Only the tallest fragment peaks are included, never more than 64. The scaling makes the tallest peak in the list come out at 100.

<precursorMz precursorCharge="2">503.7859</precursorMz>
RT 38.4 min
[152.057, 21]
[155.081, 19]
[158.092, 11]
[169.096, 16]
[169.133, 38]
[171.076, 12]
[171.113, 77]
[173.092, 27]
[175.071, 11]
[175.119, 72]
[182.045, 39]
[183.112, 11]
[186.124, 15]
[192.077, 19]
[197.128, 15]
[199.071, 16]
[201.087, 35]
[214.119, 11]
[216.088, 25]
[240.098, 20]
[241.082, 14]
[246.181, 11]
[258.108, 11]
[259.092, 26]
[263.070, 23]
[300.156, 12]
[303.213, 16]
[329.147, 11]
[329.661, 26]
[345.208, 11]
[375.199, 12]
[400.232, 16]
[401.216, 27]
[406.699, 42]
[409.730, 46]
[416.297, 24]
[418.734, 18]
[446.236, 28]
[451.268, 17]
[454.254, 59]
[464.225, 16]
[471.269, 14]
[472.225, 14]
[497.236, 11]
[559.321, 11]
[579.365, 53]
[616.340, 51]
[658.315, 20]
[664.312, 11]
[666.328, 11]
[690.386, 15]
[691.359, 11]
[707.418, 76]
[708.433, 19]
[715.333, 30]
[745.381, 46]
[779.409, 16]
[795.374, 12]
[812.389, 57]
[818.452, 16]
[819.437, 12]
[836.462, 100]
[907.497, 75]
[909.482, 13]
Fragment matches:
y2 303.213
y3 416.297
y4 579.365
y5 707.418
y6 836.462
y6(2+) 418.734
y7 907.497
y7(2+) 454.254
b2 171.113
b3 300.156
y5-17 690.386
y6-18 818.452
y6-17 819.437
y6-18(2+) 409.730
internal-AEQ 329.147
Call: VAEQYLRK (secure, 99%)
Calculated mass: 1005.5607 Da
Share of listed intensity explained: 37%
Cleavages seen: 6 of 7
From protein: Single-stranded DNA-binding protein (ssb, Q5LSX7)
Protein positions: 67-74
Taxon: Ruegeria pomeroyi
Neutral mass: 1005.557 Da

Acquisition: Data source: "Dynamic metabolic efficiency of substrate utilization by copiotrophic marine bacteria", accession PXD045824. The study covers Alteromonas macleodii and Ruegeria pomeroyi DSS-3. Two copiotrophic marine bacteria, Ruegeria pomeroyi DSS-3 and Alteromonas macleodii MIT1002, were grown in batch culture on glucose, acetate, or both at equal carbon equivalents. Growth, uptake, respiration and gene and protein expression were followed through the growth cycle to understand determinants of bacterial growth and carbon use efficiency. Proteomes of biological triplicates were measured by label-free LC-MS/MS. Protein cleavage by trypsin. Mass spectrometer used: Orbitrap Fusion.